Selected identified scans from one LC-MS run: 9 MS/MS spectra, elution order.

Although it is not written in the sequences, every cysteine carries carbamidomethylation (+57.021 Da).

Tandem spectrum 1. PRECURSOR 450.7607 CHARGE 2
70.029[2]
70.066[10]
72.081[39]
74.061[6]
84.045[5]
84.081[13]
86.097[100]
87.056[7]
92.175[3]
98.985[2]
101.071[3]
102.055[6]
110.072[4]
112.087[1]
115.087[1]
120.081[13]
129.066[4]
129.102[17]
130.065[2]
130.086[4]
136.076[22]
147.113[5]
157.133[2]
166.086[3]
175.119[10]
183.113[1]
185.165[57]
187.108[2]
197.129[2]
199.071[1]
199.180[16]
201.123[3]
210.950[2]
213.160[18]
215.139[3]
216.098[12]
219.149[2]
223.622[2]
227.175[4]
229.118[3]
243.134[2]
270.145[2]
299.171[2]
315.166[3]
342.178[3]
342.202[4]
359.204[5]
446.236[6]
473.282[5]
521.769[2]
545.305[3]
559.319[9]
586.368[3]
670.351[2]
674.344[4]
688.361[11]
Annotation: [(175.12, "y1 +R"), (359.20, "y3 +PS"), (446.24, "y4 +S"), (223.62, "y4(2+)"), (559.32, "y5 +L"), (688.36, "y6 +E"), (213.16, "b2 +LV"), (342.20, "b3 +E"), (342.18, "y3-17"), (670.35, "y6-18"), (185.17, "a2"), (183.11, "internal LS-18"), (201.12, "internal LS"), (215.14, "internal EL-28"), (229.12, "internal VE"), (243.13, "internal EL"), (70.07, "immonium P"), (72.08, "immonium V"), (84.05, "immonium E-18"), (86.10, "immonium L/I"), (102.06, "immonium E"), (112.09, "immonium R-17")]
Call: LVELSPSR
Reliability: secure, 99%
Theoretical neutral mass: 899.5076 Da | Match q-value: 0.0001 | Order not shown by the fragments: L1-V2, P6-S7

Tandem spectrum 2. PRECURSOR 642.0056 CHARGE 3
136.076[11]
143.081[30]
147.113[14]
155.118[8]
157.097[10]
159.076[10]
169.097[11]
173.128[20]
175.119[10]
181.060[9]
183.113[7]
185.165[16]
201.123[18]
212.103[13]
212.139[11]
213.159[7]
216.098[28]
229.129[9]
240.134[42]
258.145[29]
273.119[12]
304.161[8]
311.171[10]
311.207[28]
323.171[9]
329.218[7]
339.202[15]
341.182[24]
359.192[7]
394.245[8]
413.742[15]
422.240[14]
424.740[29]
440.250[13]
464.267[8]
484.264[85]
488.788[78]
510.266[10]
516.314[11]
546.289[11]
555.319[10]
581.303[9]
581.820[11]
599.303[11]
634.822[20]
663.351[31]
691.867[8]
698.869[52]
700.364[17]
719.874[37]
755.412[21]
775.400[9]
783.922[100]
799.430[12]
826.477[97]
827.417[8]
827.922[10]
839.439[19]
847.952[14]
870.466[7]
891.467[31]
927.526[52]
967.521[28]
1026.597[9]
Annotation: [(147.11, "y1 +K"), (488.79, "y7(2+)"), (581.82, "y9(2+) +AD"), (663.35, "y10(2+) +Y"), (698.87, "y11(2+) +A"), (755.41, "y12(2+) +L"), (783.92, "y13(2+) +G"), (847.95, "y14(2+) +Q"), (891.47, "y15(2+) +S"), (143.08, "b2 +AA"), (839.44, "y14-17(2+)"), (212.10, "b3-18"), (510.27, "b6-18"), (581.30, "b7-18"), (273.12, "internal SQG"), (136.08, "immonium Y")]
Call: AASQGLAYADFREQIRK
Reliability: secure, 99%
Theoretical neutral mass: 1922.9963 Da | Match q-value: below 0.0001 | Order not shown by the fragments: A9-D10, F11-R16
Another precursor seems to contribute: VGTVTPNVAQAVK [z=2] - b2 157.10, b3 258.15, y5 516.31, y8 826.48, y9 927.53, b10 967.52, y10 1026.60

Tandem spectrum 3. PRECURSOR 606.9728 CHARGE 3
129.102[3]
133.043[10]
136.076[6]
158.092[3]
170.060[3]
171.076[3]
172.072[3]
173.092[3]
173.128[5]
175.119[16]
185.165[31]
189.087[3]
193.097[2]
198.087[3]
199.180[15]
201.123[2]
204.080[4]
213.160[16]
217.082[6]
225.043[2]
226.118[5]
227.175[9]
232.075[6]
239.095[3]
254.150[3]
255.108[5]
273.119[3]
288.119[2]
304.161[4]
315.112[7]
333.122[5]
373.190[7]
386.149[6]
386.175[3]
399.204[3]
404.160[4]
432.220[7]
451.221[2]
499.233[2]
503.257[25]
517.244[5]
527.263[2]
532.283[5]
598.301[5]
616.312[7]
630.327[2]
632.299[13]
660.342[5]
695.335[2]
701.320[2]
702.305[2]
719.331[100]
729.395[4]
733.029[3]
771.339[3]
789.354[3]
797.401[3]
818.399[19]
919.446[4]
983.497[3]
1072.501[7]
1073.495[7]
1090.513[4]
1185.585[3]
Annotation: [(175.12, "y1 +R"), (304.16, "y2 +E"), (432.22, "y3 +Q"), (503.26, "y4 +A"), (632.30, "y5 +E"), (719.33, "y6 +S"), (818.40, "y7 +V"), (919.45, "y8 +T"), (517.24, "y9(2+) +N"), (1090.51, "y10 +G"), (213.16, "b2 +VL"), (373.19, "b3 +C"), (616.31, "b6 +ATA"), (729.40, "b7 +L"), (158.09, "y1-17"), (701.32, "y6-18"), (702.31, "y6-17"), (451.22, "y8-18(2+)"), (1072.50, "y10-18"), (1185.59, "y11-18"), (527.26, "b5-18"), (598.30, "b6-18"), (983.50, "b10-18"), (185.17, "a2"), (172.07, "internal GN"), (173.09, "internal AT"), (173.13, "internal TV-28"), (189.09, "internal SE-28"), (201.12, "internal TV"), (204.08, "internal CA-28"), (217.08, "internal SE"), (232.08, "internal CA"), (255.11, "internal GNT-18"), (273.12, "internal GNT"), (288.12, "internal SEA"), (315.11, "internal CAT-18"), (333.12, "internal CAT"), (404.16, "internal CATA"), (133.04, "immonium C(cam)"), (1073.50, "y10-18 M+1")]
Call: VLCATALGNTVSEAQER
Reliability: secure, 99%
Theoretical neutral mass: 1817.8942 Da | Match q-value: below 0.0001 | Order not shown by the fragments: V1-L2, A4-A6

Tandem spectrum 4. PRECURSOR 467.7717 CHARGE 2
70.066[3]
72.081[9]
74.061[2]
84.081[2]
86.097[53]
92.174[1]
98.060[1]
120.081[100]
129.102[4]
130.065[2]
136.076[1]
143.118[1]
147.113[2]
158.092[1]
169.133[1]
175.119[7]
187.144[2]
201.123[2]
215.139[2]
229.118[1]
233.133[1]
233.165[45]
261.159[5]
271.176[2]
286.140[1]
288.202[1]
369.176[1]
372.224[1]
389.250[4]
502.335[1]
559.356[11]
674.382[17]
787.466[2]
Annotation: [(175.12, "y1 +R"), (288.20, "y2 +I"), (389.25, "y3 +T"), (502.34, "y4 +L"), (559.36, "y5 +G"), (674.38, "y6 +D"), (787.47, "y7 +L"), (261.16, "b2 +FL"), (158.09, "y1-17"), (271.18, "y2-17"), (372.22, "y3-17"), (233.17, "a2"), (187.14, "internal LT-28"), (201.12, "internal LD-28"), (215.14, "internal LT"), (229.12, "internal LD"), (286.14, "internal LDG"), (74.06, "immonium T"), (86.10, "immonium L/I"), (120.08, "immonium F")]
Call: FLDGLTIR
Reliability: secure, 99%
Theoretical neutral mass: 933.5284 Da | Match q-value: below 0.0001 | Order not shown by the fragments: none

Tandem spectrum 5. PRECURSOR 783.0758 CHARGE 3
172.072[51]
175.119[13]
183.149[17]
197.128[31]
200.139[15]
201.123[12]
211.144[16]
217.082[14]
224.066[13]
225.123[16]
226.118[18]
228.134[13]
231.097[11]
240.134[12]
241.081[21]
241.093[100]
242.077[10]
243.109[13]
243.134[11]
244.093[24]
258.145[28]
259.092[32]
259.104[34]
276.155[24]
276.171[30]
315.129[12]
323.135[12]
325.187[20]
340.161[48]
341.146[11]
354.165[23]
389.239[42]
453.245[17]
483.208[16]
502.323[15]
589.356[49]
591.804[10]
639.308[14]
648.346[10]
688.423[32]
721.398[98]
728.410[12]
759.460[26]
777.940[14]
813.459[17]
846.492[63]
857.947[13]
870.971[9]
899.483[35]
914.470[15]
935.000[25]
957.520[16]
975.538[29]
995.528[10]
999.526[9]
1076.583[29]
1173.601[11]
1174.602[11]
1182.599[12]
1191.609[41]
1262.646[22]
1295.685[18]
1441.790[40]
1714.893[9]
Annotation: [(276.16, "y2 +EK"), (389.24, "y3 +L"), (502.32, "y4 +I"), (589.36, "y5 +S"), (688.42, "y6 +V"), (759.46, "y7 +A"), (846.49, "y8 +S"), (975.54, "y9 +E"), (1076.58, "y10 +T"), (1191.61, "y11 +D"), (1262.65, "y12 +A"), (1714.89, "y16"), (857.95, "y16(2+)"), (995.53, "y18(2+) +FK"), (172.07, "b2 +NG"), (259.10, "b3 +S"), (957.52, "b9"), (258.15, "y2-18"), (1173.60, "y11-18"), (241.09, "b3-18"), (242.08, "b3-17"), (340.16, "b4-18"), (341.15, "b4-17"), (183.15, "internal PL-28"), (200.14, "internal LN-28"), (201.12, "internal SI"), (211.14, "internal PL"), (217.08, "internal DT"), (225.12, "internal LE-18"), (228.13, "internal LN"), (231.10, "internal TE"), (243.11, "internal NQ"), (243.13, "internal LE"), (276.17, "internal FK"), (315.13, "internal QAD"), (325.19, "internal PLN"), (453.25, "internal PLNQ"), (639.31, "internal PLNQAD"), (1174.60, "y11-18 M+1")]
Call: NGSVFKPLNQADTESAVSILEK
Reliability: secure, 99%
Theoretical neutral mass: 2346.2067 Da | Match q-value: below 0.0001 | Order not shown by the fragments: N1-G2, F5-K6, P7-N9, E21-K22

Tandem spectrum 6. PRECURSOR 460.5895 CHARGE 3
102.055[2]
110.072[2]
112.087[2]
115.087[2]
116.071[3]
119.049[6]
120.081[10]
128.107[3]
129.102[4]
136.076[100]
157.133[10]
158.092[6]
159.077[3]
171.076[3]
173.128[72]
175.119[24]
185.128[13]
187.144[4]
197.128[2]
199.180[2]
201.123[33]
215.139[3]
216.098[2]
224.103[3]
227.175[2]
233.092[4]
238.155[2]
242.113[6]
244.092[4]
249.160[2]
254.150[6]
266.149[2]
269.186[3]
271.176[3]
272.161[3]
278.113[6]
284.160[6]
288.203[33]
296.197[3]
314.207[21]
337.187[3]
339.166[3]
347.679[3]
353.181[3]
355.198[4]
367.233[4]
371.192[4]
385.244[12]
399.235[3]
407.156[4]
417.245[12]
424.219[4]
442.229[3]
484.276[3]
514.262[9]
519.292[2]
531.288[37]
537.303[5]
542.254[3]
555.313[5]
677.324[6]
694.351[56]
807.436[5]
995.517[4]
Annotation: [(175.12, "y1 +R"), (288.20, "y2 +L"), (417.25, "y3 +E"), (531.29, "y4 +N"), (266.15, "y4(2+)"), (694.35, "y5 +Y"), (347.68, "y5(2+)"), (807.44, "y6 +I"), (995.52, "y8 +ST"), (201.12, "b2 +SL"), (314.21, "b3 +I"), (385.24, "b4 +A"), (158.09, "y1-17"), (271.18, "y2-17"), (399.24, "y3-18"), (514.26, "y4-17"), (677.32, "y5-17"), (339.17, "y5-17(2+)"), (296.20, "b3-18"), (367.23, "b4-18"), (555.31, "b6-18"), (173.13, "a2"), (157.13, "internal IA-28"), (159.08, "internal AS"), (185.13, "internal IA"), (187.14, "internal TI-28"), (197.13, "internal TI-18"), (199.18, "internal LI-28"), (215.14, "internal TI"), (216.10, "internal NE-28"), (227.18, "internal LI"), (244.09, "internal NE"), (254.15, "internal IAS-18"), (272.16, "internal IAS"), (278.11, "internal YN"), (407.16, "internal YNE"), (102.06, "immonium E"), (112.09, "immonium R-17"), (136.08, "immonium Y")]
Call: SLIASTIYNELR
Reliability: secure, 99%
Theoretical neutral mass: 1378.7456 Da | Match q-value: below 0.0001 | Order not shown by the fragments: S1-L2, S5-T6

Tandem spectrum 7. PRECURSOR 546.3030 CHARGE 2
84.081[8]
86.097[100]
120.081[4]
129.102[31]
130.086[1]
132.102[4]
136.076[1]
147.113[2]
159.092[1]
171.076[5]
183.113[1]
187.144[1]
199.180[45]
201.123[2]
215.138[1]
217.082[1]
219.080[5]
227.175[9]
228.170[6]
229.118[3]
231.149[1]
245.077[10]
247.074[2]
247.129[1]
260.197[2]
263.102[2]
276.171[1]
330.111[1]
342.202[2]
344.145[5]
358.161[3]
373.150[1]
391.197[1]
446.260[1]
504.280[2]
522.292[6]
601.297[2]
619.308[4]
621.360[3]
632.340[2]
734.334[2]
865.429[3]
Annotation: [(132.10, "y1 +L"), (247.13, "y2 +D"), (522.29, "y4 +KF"), (621.36, "y5 +V"), (865.43, "y7 +DE"), (227.18, "b2 +LL"), (342.20, "b3 +D"), (229.12, "y2-18"), (504.28, "y4-18"), (199.18, "a2"), (217.08, "internal DE-28"), (228.17, "internal VK"), (245.08, "internal DE"), (263.10, "internal FD"), (276.17, "internal KF"), (344.15, "internal DEV"), (358.16, "internal LDE"), (391.20, "internal KFD"), (84.08, "immonium K-17"), (86.10, "immonium L/I"), (120.08, "immonium F")]
Call: LLDEVKFDL
Reliability: secure, 99%
Theoretical neutral mass: 1090.5910 Da | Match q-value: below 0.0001 | Order not shown by the fragments: K6-F7

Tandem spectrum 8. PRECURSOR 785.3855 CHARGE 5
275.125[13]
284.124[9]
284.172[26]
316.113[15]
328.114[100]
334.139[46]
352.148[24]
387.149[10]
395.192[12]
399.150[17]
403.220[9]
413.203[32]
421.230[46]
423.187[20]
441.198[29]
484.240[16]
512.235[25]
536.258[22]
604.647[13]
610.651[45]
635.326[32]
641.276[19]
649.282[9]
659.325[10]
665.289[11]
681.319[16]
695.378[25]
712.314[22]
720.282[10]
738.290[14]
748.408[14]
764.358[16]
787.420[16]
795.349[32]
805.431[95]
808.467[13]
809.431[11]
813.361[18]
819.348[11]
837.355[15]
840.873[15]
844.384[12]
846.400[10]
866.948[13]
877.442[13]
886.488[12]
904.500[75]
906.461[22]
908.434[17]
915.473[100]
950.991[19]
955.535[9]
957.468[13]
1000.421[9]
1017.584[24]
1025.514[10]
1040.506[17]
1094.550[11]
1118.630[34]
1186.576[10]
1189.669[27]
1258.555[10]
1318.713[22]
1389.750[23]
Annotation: [(284.17, "y2 +HK"), (421.23, "y3 +H"), (536.26, "y4 +D"), (635.33, "y5 +V"), (748.41, "y6 +I"), (805.43, "y7 +G"), (403.22, "y7(2+)"), (904.50, "y8 +V"), (1017.58, "y9 +I"), (1118.63, "y10 +T"), (1189.67, "y11 +A"), (1318.71, "y12 +E"), (1389.75, "y13 +A"), (695.38, "y13(2+)"), (809.43, "y15(2+) +DI"), (866.95, "y16(2+) +D"), (915.47, "y17(2+) +P"), (610.65, "y17(3+)"), (950.99, "y18(2+) +A"), (352.15, "b3 +TSY"), (423.19, "b4 +A"), (738.29, "b7 +GEE"), (837.36, "b8 +V"), (1000.42, "b9 +Y"), (840.87, "b15(2+)"), (787.42, "y7-18"), (886.49, "y8-18"), (906.46, "y17-18(2+)"), (334.14, "b3-18"), (720.28, "b7-18"), (819.35, "b8-18"), (395.19, "a4"), (275.13, "internal HH"), (284.12, "internal APD"), (316.11, "internal GEE"), (328.11, "internal PDD"), (387.15, "internal AGEE"), (399.15, "internal APDD"), (441.20, "internal PDDI"), (512.24, "internal PDDIA"), (641.28, "internal PDDIAE")]
Call: TSYAGEEVYIVDHSELTQAPDDIAEATIVGIVDHHK
Reliability: secure, 99%
Theoretical neutral mass: 3921.8909 Da | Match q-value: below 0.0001 | Order not shown by the fragments: T1-Y3, G5-E7, I10-E15, L16-Q18, D22-I23, H35-K36

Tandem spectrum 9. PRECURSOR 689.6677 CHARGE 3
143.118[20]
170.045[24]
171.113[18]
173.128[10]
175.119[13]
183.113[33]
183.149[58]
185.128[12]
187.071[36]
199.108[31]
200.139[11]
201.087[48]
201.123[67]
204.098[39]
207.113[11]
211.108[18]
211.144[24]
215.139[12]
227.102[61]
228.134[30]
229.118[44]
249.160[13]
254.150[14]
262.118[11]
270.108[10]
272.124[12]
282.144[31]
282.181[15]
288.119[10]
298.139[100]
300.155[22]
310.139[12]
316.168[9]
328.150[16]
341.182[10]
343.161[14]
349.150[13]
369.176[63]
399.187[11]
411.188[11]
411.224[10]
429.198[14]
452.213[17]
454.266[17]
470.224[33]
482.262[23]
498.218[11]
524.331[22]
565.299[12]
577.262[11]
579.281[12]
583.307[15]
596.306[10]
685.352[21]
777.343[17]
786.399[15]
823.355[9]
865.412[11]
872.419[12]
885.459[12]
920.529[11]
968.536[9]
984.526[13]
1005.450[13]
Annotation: [(204.10, "y2 +NA"), (685.35, "y7"), (786.40, "y8 +T"), (229.12, "b2 +EV"), (300.16, "b3 +A"), (429.20, "b4 +E"), (777.34, "b7 +SFN"), (1005.45, "b9 +LD"), (187.07, "y2-17"), (211.11, "b2-18"), (282.14, "b3-18"), (411.19, "b4-18"), (498.22, "b5-18"), (872.42, "b8-18"), (201.12, "a2"), (270.11, "internal AES-18"), (272.12, "internal EAA"), (288.12, "internal AES"), (298.14, "internal PEA"), (310.14, "internal TPE-18"), (328.15, "internal TPE"), (343.16, "internal NLD"), (349.15, "internal SFN"), (369.18, "internal PEAA"), (399.19, "internal TPEA"), (482.26, "internal PEAAL"), (596.31, "internal PEAALN")]
Call: EVAESFNLDYITPEAALNA
Reliability: probable, 90%
Theoretical neutral mass: 2065.9844 Da | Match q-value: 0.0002 | Order not shown by the fragments: E1-V2, S5-N7, L8-D9, Y10-I11, P13-L17, N18-A19

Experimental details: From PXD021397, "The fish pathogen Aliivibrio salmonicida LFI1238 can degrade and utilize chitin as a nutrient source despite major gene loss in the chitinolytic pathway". Species: Aliivibrio salmonicida LFI1238. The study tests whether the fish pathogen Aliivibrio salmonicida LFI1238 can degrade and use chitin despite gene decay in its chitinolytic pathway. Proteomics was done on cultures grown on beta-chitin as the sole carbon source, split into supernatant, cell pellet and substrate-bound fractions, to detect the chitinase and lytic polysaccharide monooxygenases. Sample conditions: strain: LFI1238; medium: minimal medium with 1% beta-chitin as sole carbon source; time: mid-exponential phase. The enzyme used for digestion was trypsin. Precursors were fragmented using HCD; instrument: Q Exactive.